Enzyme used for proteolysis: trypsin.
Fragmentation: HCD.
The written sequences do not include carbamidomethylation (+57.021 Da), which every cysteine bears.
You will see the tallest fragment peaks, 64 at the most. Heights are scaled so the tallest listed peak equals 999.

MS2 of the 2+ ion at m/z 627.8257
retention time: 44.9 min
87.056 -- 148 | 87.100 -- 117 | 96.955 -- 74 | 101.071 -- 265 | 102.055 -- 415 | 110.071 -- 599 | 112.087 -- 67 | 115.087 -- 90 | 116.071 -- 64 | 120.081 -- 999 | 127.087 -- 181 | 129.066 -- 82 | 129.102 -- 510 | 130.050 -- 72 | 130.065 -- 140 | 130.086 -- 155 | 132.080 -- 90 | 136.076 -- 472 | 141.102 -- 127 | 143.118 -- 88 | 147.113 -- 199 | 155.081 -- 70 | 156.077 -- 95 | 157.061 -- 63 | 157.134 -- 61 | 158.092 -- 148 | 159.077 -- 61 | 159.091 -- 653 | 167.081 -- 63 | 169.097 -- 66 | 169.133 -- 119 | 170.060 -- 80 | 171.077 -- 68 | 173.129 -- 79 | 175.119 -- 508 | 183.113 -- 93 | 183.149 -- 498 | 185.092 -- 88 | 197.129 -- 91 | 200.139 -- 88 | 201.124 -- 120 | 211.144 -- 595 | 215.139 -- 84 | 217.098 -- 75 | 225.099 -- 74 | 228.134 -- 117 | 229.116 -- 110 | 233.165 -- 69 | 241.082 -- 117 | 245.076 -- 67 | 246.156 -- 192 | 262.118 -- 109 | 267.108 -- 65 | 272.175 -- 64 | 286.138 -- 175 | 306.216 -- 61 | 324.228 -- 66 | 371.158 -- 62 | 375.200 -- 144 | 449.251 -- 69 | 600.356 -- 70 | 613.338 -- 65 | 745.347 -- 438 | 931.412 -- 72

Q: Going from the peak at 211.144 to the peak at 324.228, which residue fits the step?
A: Gap: 113.084 | Match: leucine or isoleucine (L/I) | Residue mass: 113.084

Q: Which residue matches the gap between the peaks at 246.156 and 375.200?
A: It works out to 129.044, which fits glutamate (E) (residue mass 129.043).

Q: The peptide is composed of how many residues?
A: Peptide length = 11 residues.

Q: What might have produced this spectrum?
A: LPLWPSADEAR
Certainty: very high

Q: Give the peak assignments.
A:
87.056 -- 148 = unknown | 87.100 -- 117 = unknown | 96.955 -- 74 = unknown | 101.071 -- 265 = unknown | 102.055 -- 415 = Imm-E | 110.071 -- 599 = unknown | 112.087 -- 67 = Imm-R-NH3 | 115.087 -- 90 = unknown | 116.071 -- 64 = unknown | 120.081 -- 999 = unknown | 127.087 -- 181 = unknown | 129.066 -- 82 = unknown | 129.102 -- 510 = unknown | 130.050 -- 72 = unknown | 130.065 -- 140 = unknown | 130.086 -- 155 = unknown | 132.080 -- 90 = unknown | 136.076 -- 472 = unknown | 141.102 -- 127 = unknown | 143.118 -- 88 = unknown | 147.113 -- 199 = unknown | 155.081 -- 70 = unknown | 156.077 -- 95 = unknown | 157.061 -- 63 = unknown | 157.134 -- 61 = unknown | 158.092 -- 148 = y1-NH3 | 159.077 -- 61 = unknown | 159.091 -- 653 = Imm-W | 167.081 -- 63 = unknown | 169.097 -- 66 = unknown | 169.133 -- 119 = unknown | 170.060 -- 80 = unknown | 171.077 -- 68 = unknown | 173.129 -- 79 = unknown | 175.119 -- 508 = y1 | 183.113 -- 93 = unknown | 183.149 -- 498 = a2 | 185.092 -- 88 = unknown | 197.129 -- 91 = unknown | 200.139 -- 88 = unknown | 201.124 -- 120 = unknown | 211.144 -- 595 = b2 | 215.139 -- 84 = unknown | 217.098 -- 75 = unknown | 225.099 -- 74 = unknown | 228.134 -- 117 = unknown | 229.116 -- 110 = unknown | 233.165 -- 69 = unknown | 241.082 -- 117 = unknown | 245.076 -- 67 = unknown | 246.156 -- 192 = y2 | 262.118 -- 109 = unknown | 267.108 -- 65 = unknown | 272.175 -- 64 = unknown | 286.138 -- 175 = unknown | 306.216 -- 61 = b3-H2O | 324.228 -- 66 = b3 | 371.158 -- 62 = PSAD internal | 375.200 -- 144 = y3 | 449.251 -- 69 = unknown | 600.356 -- 70 = unknown | 613.338 -- 65 = unknown | 745.347 -- 438 = y7 | 931.412 -- 72 = unknown

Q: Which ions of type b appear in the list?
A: b2 and b3.